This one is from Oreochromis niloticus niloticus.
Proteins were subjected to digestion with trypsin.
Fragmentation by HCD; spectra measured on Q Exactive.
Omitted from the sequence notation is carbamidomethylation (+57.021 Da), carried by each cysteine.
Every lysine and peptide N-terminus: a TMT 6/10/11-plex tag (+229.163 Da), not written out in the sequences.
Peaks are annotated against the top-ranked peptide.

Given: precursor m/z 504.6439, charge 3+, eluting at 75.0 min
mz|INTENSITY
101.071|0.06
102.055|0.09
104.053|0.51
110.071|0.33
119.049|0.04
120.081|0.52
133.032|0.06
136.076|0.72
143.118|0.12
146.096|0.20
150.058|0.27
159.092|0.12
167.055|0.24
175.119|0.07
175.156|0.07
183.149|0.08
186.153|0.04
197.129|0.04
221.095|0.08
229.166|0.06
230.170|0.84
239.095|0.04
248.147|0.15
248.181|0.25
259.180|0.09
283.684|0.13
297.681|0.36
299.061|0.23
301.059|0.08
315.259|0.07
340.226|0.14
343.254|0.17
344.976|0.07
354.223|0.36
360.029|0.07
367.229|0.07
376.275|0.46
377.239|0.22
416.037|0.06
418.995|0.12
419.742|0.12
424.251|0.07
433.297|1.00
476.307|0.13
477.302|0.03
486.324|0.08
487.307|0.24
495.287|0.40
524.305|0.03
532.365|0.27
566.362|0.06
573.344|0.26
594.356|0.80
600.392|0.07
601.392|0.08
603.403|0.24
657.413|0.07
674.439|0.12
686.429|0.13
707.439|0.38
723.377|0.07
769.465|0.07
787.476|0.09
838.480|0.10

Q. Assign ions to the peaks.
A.
Imm-M	104.053
Imm-H	110.071
tag ion	230.170
b3^2+	248.147
b4^2+	297.681
b5^2+	354.223
b1	367.229
y1	376.275
b6^2+	419.742
b2	424.251
y2	433.297
b3	495.287
y3	532.365
a4	566.362
y10^2+	573.344
b4	594.356
y4	603.403
y5-NH3	657.413
y5	674.439
b5	707.439
b6	838.480

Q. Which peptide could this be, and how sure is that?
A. HGAVIMAAVGK (secure)

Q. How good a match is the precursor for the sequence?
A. Computed m/z 504.6426, giving +2.6 ppm error.

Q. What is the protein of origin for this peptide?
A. Hemoglobin subunit alpha-B (LOC109201896, A0A669CKH1), residues 60 to 70.

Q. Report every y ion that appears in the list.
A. y1, y2, y3, y4, y5 and y10.

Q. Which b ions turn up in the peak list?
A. b1, b2, b3, b4, b5 and b6.